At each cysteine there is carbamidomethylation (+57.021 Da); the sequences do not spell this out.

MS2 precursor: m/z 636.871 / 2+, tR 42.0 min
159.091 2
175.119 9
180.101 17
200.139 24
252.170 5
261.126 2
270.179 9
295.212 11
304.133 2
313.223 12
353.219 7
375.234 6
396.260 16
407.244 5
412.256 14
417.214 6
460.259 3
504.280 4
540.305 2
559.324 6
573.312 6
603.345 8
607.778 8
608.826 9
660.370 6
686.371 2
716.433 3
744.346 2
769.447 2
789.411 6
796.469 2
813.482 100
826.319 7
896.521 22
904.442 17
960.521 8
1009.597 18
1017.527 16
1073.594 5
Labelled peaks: y1+ +R at 175.119; y3+ +TV at 375.234; y4+ +E at 504.280; y5+ +V at 603.345; y6+ +I at 716.433; y7+ +P at 813.482; y7++ at 407.244; y8+ +M(+15.99) at 960.521; y9+ +L at 1073.594; b2+ +AK at 200.139; b3+ +L at 313.223; b4+ +M(+15.99) at 460.259; y8-CH4SO+ at 896.521; y9-CH4SO+ at 1009.597; b3-H2O+ at 295.212; b4-CH4SO+ at 396.260; int(LM(+15.99)) at 261.126; int(PIVET) at 540.305
Candidate: AKLM(+15.99)PIVETVR
Confidence: 99%
Calculated monoisotopic mass: 1271.7271 Da
Bonds covered: 8 of 10
Protein match: Apolipoprotein A-I (APOA1, B5XBH3)
Taxon: Salmo salar
Stretches of unproven order: A1-K2, T9-V10

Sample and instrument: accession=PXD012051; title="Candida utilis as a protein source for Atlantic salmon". The biological material was derived from Salmo salar. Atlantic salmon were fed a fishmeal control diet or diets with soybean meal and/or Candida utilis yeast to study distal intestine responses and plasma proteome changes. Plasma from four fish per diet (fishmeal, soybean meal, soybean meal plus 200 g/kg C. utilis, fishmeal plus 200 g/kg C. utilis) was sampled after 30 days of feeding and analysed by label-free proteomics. Experimental condition: material: blood plasma. Digestion was done with trypsin. MS/MS acquired on Q Exactive.